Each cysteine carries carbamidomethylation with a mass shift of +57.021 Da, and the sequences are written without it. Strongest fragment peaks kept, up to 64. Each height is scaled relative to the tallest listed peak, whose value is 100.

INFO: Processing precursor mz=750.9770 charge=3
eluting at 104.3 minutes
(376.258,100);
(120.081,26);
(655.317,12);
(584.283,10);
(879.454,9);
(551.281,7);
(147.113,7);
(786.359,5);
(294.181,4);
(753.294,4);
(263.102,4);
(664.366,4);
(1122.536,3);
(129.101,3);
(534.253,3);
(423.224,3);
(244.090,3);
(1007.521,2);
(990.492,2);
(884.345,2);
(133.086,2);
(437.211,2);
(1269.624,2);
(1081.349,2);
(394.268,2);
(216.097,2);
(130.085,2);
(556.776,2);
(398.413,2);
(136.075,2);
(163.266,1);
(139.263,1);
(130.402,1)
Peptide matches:
#1 AT[Phospho]S[Phospho]NVFAMFDQSQIQEFK (0.99)
Theoretical neutral mass: 2249.9106 Da; Precursor mass error: -0.6 ppm; Intensity explained: 34%; Backbone bonds with an ion: 8 of 17; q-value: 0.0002; Precursor neutral mass: 2249.909 Da
Ions assigned:
120.081: imm F
879.454: y7
551.281: y4
147.113: y1
294.181: y2
753.294: b7-H3PO4
664.366: y5
1122.536: y9
129.101: y1-H2O
534.253: y4-NH3
423.224: y3
1007.521: y8
990.492: y8-NH3
130.085: y1-NH3

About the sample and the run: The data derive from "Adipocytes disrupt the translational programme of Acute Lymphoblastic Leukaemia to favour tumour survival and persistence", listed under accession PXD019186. Derived from Homo sapiens. The sample: strain: Nalm-6; material: leukaemia cells isolated from co-culture; health: acute lymphoblastic leukaemia; medium: RPMI 1640 with 10% FBS; extract: phosphopeptides (TiO2 enrichment). The protease used was trypsin. Spectrometer: Q Exactive.